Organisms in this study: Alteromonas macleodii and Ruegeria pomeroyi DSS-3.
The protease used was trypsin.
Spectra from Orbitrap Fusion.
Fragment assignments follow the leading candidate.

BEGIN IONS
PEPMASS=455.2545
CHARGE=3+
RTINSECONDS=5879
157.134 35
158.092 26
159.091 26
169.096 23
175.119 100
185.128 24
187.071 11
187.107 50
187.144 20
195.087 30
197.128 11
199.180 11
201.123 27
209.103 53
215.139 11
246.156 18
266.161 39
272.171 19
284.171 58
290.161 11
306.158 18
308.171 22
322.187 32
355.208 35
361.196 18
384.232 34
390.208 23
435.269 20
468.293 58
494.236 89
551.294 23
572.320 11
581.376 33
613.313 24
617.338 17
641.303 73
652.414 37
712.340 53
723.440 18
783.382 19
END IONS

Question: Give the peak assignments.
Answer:
494.236 b5
641.303 b6
468.293 y4
284.171 y2
209.103 int(AH)
712.340 b7
266.161 y2-H2O
652.414 y6
355.208 y3
157.134 int(AL-CO)
581.376 y5
322.187 int(LAH)
195.087 b2
613.313 a6
185.128 int(AL)
308.171 b3
435.269 int(LLAH)
783.382 b8
290.161 b3-H2O
187.071 int(EG)

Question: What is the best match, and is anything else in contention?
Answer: HGLEGFAALLAHK [0.99]

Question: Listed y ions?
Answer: y2, y3, y4, y5 and y6.

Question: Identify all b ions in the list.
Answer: b2, b3, b5, b6, b7 and b8.

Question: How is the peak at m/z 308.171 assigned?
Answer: The signal at m/z 308.171 corresponds to b3, namely the first 3 residues (HGL), charge 1+.